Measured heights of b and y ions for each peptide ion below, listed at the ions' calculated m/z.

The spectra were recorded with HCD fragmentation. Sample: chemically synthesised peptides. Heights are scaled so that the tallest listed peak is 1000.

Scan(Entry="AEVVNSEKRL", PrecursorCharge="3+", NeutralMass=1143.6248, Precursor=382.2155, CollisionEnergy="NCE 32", ions={201.09: (230, "b2"), 288.20: (60, "y2"), 316.69: (70, "y5++"), 373.71: (220, "y6++"), 416.30: (270, "y3"), 423.25: (270, "y7++"), 472.78: (80, "y8++"), 545.34: (120, "y4"), 632.37: (410, "y5"), 746.42: (1000, "y6"), 845.48: (320, "y7")})

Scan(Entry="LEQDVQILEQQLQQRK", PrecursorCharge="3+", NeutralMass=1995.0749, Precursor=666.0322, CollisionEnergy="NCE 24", ions={216.14: (30, "y3++"), 243.13: (330, "b2"), 371.19: (40, "b3"), 464.77: (10, "y7++"), 486.22: (40, "b4"), 529.29: (30, "y8++"), 559.33: (10, "y4"), 585.83: (80, "y9++"), 642.38: (120, "y10++"), 706.40: (230, "y11++"), 713.35: (10, "b6"), 755.94: (130, "y12++"), 813.45: (340, "y13++"), 826.43: (10, "b7"), 877.48: (1000, "y14++"), 928.53: (20, "y7"), 942.00: (220, "y15++"), 1057.57: (20, "y8"), 1170.66: (10, "y9")})

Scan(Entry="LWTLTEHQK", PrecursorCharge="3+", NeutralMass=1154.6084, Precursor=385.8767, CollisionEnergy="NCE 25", ions={147.11: (70, "y1"), 206.62: (20, "y3++"), 275.17: (90, "y2"), 300.17: (230, "b2"), 321.66: (100, "y5++"), 378.21: (160, "y6++"), 401.22: (30, "b3"), 412.23: (190, "y3"), 428.73: (690, "y7++"), 521.77: (390, "y8++"), 541.27: (150, "y4"), 642.32: (1000, "y5"), 755.40: (370, "y6"), 856.45: (200, "y7")})

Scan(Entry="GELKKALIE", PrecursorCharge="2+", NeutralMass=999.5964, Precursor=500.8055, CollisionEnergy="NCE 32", ions={148.06: (970, "y1"), 187.07: (800, "b2"), 261.14: (650, "y2"), 300.16: (160, "b3"), 370.74: (150, "b7++"), 407.77: (600, "y7++"), 427.28: (170, "b8++"), 428.25: (40, "b4"), 445.27: (30, "y4"), 472.29: (40, "y8++"), 556.35: (140, "b5"), 573.36: (310, "y5"), 627.38: (420, "b6"), 701.46: (510, "y6"), 740.47: (1000, "b7"), 814.54: (230, "y7"), 853.55: (170, "b8")})

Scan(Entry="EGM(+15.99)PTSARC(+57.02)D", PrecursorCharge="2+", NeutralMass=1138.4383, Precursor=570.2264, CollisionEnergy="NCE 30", ions={187.07: (40, "b2"), 294.08: (20, "y2"), 334.11: (200, "b3"), 403.68: (260, "y7++"), 450.18: (50, "y3"), 477.19: (40, "y8++"), 521.21: (80, "y4"), 608.25: (170, "y5"), 709.29: (80, "y6"), 806.35: (1000, "y7")})

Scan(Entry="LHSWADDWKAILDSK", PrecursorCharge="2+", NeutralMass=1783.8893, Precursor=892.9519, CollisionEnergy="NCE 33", ions={147.11: (120, "y1"), 234.14: (240, "y2"), 251.15: (1000, "b2"), 338.18: (200, "b3"), 349.17: (140, "y3"), 462.26: (220, "y4"), 646.38: (180, "y6"), 767.88: (90, "y13++"), 774.47: (70, "y7"), 836.41: (120, "y14++"), 960.55: (80, "y8"), 1210.56: (90, "b10"), 1261.64: (150, "y11"), 1323.65: (80, "b11"), 1447.72: (100, "y12"), 1534.75: (320, "y13")})

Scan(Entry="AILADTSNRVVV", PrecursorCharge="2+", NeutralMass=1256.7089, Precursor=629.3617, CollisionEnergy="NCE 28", ions={118.09: (80, "y1"), 185.13: (1000, "b2"), 217.15: (290, "y2"), 298.21: (680, "b3"), 316.22: (20, "y3"), 369.25: (220, "b4"), 471.75: (630, "b9++"), 472.32: (30, "y4"), 484.28: (70, "b5"), 521.29: (180, "b10++"), 537.30: (100, "y10++"), 570.82: (50, "b11++"), 585.32: (40, "b6"), 586.37: (90, "y5"), 673.40: (210, "y6"), 774.45: (340, "y7"), 889.47: (810, "y8"), 942.50: (210, "b9"), 960.51: (930, "y9"), 1041.57: (420, "b10"), 1073.59: (640, "y10"), 1140.64: (70, "b11")})

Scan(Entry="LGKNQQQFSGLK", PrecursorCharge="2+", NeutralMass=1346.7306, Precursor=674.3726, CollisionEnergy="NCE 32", ions={147.11: (410, "y1"), 171.11: (50, "b2"), 260.20: (140, "y2"), 299.21: (130, "b3"), 317.22: (270, "y3"), 404.25: (390, "y4"), 413.25: (280, "b4"), 525.27: (40, "y9++"), 541.31: (110, "b5"), 544.78: (30, "b10++"), 551.32: (400, "y5"), 589.32: (630, "y10++"), 601.32: (30, "b11++"), 617.83: (670, "y11++"), 669.37: (100, "b6"), 679.38: (330, "y6"), 797.43: (70, "b7"), 807.44: (310, "y7"), 935.49: (380, "y8"), 944.49: (60, "b8"), 1031.53: (80, "b9"), 1049.54: (1000, "y9"), 1088.55: (90, "b10"), 1177.63: (50, "y10"), 1201.63: (80, "b11"), 1234.65: (50, "y11")})

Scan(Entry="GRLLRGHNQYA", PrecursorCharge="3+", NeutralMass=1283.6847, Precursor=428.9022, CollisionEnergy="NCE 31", ions={214.13: (30, "b2"), 253.12: (120, "y2"), 298.70: (20, "b5++"), 327.21: (40, "b3"), 395.74: (550, "b7++"), 452.76: (940, "b8++"), 516.79: (1000, "b9++"), 536.29: (50, "y9++"), 596.40: (10, "b5"), 598.33: (50, "b10++"), 653.42: (20, "b6")})

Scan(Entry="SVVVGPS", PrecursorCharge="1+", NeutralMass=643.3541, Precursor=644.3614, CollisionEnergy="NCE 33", ions={106.05: (40, "y1"), 187.11: (250, "b2"), 203.10: (780, "y2"), 260.12: (450, "y3"), 286.18: (1000, "b3"), 359.19: (350, "y4"), 385.24: (200, "b4"), 442.27: (260, "b5"), 458.26: (90, "y5"), 539.32: (700, "b6")})

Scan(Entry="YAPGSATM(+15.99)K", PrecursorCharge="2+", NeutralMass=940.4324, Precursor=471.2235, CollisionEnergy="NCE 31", ions={147.11: (70, "y1"), 235.11: (120, "b2"), 294.15: (20, "y2"), 354.17: (1000, "y7++"), 389.69: (30, "y8++"), 395.20: (40, "y3"), 466.23: (30, "y4"), 553.27: (100, "y5"), 610.29: (260, "y6"), 707.34: (380, "y7"), 778.38: (30, "y8")})